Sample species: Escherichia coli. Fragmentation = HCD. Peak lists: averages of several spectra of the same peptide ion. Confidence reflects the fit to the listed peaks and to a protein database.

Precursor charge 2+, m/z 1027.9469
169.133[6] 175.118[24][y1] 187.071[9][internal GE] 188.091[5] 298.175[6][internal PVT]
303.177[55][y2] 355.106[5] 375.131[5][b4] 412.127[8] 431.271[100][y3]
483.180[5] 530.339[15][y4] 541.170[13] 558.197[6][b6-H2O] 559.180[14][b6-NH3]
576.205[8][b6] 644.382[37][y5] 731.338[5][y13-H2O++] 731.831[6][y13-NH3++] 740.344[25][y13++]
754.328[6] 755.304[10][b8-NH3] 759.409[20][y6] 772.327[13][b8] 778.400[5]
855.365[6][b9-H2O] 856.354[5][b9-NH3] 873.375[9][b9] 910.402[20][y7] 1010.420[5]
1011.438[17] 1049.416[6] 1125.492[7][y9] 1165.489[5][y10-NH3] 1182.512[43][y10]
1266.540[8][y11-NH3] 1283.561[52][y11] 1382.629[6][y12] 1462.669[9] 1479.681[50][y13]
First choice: GMGESNPVTGNTC(+47.98)DNVKQR [99%]
PTMs: trioxidation on C13; Elemental formula: C78H131N27O34S2; Calculated monoisotopic mass: 2053.8793 Da; Bond coverage: 13 of 18; Protein: Outer membrane protein A (ompA, P0A910); Protein positions: 299-317